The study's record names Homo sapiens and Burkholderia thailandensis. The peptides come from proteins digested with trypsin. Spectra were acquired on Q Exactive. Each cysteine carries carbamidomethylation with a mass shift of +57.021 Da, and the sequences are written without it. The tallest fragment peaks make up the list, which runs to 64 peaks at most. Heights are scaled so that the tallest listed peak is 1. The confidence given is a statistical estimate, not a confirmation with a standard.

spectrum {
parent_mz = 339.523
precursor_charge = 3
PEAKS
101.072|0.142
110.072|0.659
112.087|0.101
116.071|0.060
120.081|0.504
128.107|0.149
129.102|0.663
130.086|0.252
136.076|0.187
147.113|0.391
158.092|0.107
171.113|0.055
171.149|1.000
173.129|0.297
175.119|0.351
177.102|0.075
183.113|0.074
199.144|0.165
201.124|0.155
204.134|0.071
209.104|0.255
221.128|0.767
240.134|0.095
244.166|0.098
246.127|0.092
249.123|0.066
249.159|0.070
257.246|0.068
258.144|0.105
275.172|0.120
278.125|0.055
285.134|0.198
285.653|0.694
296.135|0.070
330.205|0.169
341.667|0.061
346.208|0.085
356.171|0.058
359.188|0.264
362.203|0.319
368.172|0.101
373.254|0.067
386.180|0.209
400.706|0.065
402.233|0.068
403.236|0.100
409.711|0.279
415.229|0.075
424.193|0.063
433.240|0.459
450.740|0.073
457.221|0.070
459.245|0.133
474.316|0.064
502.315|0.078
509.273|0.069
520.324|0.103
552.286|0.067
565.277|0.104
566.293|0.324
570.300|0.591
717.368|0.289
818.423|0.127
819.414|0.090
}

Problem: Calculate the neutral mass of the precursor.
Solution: 1015.547 Da, where the mass equals 3 times (m/z − 1.00728).

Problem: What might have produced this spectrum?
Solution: VVTFHASQK [99%]

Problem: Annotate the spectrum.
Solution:
| m/z | ion |
|---|---|
| 101.072 | immonium Q |
| 110.072 | immonium H |
| 120.081 | immonium F |
| 129.102 | y_1-H2O |
| 130.086 | y_1-NH3 |
| 147.113 | y_1 |
| 171.149 | a_2 |
| 173.129 | internal VT-CO |
| 183.113 | internal VT-H2O |
| 199.144 | b_2 |
| 201.124 | internal VT |
| 209.104 | internal HA |
| 221.128 | internal TF-CO |
| 249.123 | internal TF |
| 258.144 | y_2-NH3 |
| 275.172 | y_2 |
| 278.125 | internal HAS-H2O |
| 285.134 | internal FH |
| 285.653 | y_5++ |
| 296.135 | internal HAS |
| 356.171 | internal FHA |
| 359.188 | y_6++ |
| 362.203 | y_3 |
| 368.172 | internal TFH-H2O |
| 386.180 | internal TFH |
| 400.706 | y_7-H2O++ |
| 409.711 | y_7++ |
| 415.229 | y_4-H2O |
| 424.193 | internal HASQ |
| 433.240 | y_4 |
| 457.221 | internal TFHA |
| 459.245 | y_8++ |
| 552.286 | y_5-H2O |
| 570.300 | y_5 |
| 717.368 | y_6 |
| 818.423 | y_7 |

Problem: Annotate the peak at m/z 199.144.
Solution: m/z 199.144, ion b_2, the first 2 residues (VV), charge 1+.